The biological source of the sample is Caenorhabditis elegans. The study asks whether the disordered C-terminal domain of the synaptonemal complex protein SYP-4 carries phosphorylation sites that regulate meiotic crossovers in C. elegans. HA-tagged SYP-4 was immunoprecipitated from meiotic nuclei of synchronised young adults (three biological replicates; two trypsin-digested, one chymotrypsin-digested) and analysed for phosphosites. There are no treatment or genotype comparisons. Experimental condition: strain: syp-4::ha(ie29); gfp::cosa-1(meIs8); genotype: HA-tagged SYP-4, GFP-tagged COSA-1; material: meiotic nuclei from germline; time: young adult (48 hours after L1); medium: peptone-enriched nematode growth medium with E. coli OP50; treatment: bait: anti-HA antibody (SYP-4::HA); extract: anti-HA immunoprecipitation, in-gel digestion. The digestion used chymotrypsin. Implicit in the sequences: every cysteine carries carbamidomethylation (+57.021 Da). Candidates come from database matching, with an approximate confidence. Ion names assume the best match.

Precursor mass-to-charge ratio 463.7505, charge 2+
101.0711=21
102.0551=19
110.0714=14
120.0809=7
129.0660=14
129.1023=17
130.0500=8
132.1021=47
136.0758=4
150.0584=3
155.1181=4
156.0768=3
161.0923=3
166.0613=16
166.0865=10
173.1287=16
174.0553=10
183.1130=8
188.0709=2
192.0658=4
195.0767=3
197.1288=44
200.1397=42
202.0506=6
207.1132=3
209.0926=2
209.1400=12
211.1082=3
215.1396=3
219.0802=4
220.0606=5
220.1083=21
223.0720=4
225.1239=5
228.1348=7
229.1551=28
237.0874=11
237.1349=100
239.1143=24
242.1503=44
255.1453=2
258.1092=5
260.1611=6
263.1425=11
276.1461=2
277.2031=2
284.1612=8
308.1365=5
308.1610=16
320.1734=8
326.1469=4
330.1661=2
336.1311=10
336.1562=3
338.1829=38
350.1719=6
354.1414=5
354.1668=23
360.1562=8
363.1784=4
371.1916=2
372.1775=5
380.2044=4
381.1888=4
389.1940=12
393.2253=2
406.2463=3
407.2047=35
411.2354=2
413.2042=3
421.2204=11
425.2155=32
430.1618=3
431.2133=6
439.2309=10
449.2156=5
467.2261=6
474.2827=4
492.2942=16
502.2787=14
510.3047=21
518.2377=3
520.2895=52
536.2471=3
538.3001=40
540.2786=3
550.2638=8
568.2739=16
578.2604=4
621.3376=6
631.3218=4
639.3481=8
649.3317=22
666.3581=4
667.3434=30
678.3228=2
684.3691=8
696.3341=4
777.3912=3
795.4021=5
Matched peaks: Imm-Q = 101.07, Imm-E = 102.06, Imm-H = 110.07, y1 = 132.10, a2 = 209.14, b2 = 237.13, y2-H2O = 242.15, y2 = 260.16, HTS-H2O internal = 308.14, b3-H2O = 320.17, HTS internal = 326.15, SLE internal = 330.17, b3 = 338.18, y3-H2O = 371.19, y3-NH3 = 372.18, b4-H2O = 407.20, b4 = 425.22, TSLE internal = 431.21, HTSL internal = 439.23, a5 = 510.30, b5-H2O = 520.29, b5 = 538.30, a6 = 639.35, b6-H2O = 649.33, b6 = 667.34, b7-H2O = 777.39, b7 = 795.40
Sequence: VHTSLEQL
P(correct): 0.99
Modified residues: none; Formula: C40H67N11O14; Calculated monoisotopic mass: 925.4869 Da; Precursor error: -0.5 ppm; Intensity explained: 49%; Bonds covered: 6 of 7; Species: Caenorhabditis elegans